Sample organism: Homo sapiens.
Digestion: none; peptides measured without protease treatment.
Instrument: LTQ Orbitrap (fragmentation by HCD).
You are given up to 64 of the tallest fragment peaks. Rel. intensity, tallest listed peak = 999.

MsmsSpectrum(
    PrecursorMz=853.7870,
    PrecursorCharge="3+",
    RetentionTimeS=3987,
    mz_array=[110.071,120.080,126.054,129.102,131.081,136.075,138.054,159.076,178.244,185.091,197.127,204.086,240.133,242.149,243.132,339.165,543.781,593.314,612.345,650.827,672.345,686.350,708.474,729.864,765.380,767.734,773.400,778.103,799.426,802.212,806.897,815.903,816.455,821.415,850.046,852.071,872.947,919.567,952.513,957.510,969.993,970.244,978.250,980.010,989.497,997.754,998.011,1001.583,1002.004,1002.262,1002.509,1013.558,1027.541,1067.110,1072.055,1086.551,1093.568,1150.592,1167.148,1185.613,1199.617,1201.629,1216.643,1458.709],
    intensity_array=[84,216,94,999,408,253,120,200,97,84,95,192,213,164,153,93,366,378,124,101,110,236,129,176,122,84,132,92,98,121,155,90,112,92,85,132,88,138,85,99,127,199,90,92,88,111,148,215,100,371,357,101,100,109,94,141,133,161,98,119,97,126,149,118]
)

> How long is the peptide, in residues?
It contains 23 residues.

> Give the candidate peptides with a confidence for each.
* SAPSLRPKDYEVDATLKSLNNQI | 99%

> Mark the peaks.
m/z 816.455: y7
m/z 1216.643: y11
m/z 159.076: b2
m/z 612.345: b6
m/z 952.513: b9
m/z 672.345: b12(2+)
m/z 1458.709: b13
m/z 729.864: b13(2+)
m/z 765.380: b14(2+)
m/z 815.903: b15(2+)
m/z 980.010: b18(2+)
m/z 1093.568: b20(2+)
m/z 1150.592: b21(2+)
m/z 242.149: y2-H2O
m/z 243.132: y2-NH3
m/z 799.426: y7-NH3
m/z 1013.558: y9-NH3
m/z 1199.617: y11-NH3
m/z 806.897: b15-H2O(2+)
m/z 1027.541: b19-H2O(2+)
m/z 131.081: a2
m/z 136.075: imm(Y)

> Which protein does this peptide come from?
Collagen alpha-2(I) chain (COL1A2, P08123), residues 1124 to 1146.

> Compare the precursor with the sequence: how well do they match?
The mass error is +2.0 ppm, as the calculated m/z is 853.7853.

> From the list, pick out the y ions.
y7 and y11.